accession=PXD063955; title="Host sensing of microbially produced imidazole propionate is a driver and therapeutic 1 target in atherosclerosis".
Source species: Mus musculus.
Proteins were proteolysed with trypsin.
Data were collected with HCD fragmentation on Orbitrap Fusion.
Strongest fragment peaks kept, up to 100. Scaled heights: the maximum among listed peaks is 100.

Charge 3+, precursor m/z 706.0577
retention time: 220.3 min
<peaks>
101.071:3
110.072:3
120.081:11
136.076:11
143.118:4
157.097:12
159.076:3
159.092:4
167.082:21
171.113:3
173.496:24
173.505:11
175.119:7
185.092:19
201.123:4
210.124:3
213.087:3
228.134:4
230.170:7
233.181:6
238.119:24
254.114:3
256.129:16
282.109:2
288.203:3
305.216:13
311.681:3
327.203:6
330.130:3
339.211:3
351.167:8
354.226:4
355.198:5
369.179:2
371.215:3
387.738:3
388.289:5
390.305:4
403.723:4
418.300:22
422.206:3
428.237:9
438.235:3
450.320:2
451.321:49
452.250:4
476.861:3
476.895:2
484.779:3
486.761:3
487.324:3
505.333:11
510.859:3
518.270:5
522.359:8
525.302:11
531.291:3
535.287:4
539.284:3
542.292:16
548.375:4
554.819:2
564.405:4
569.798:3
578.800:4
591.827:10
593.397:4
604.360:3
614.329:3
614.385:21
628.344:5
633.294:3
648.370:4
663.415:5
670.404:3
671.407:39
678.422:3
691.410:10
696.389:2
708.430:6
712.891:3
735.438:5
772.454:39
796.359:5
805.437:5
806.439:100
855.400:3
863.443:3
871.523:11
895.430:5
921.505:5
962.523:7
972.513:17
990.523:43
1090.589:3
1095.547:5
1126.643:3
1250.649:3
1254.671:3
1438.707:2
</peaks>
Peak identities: y1 +K(tmtpro) at 451.321; y2 +Y at 614.385; y3 +G at 671.407; y4 +T at 772.454; y5 +V at 871.523; y8 +PSA at 1126.643; b1 +(tmtpro)-L at 418.300; b2 +S at 505.333; b3 +W at 691.410; b4 +D at 806.439; b6 +PS at 990.523; y8-H2O²⁺ at 554.819; b2-H2O at 487.324; b6-H2O at 972.513; a1 at 390.305; a3 at 663.415; a6 at 962.523; AV-CO internal at 143.118; PS-CO internal at 157.097; SA internal at 159.076; PS-H2O internal at 167.082; AV internal at 171.113; PS internal at 185.092; VT internal at 201.123; DP internal at 213.087; PSA-H2O internal at 238.119; PSA internal at 256.129; PSAV internal at 355.198; PSPS internal at 369.179; PSPSAV internal at 539.284; immonium Y at 136.076; immonium W at 159.092; cleaved tag at 305.216
Proposed sequence: (tmtpro)-LSWDPSPSAVTGYK(tmtpro) (confidence 99%)
PTMs: a TMTpro tag on the N-terminus and a TMTpro tag on K14
Molecular formula: C85[13C]14H152N18[15N]4O28
Error: +0.7 ppm
Matched intensity: 62%
Taxon: Mus musculus
Neutral mass: 2115.151 Da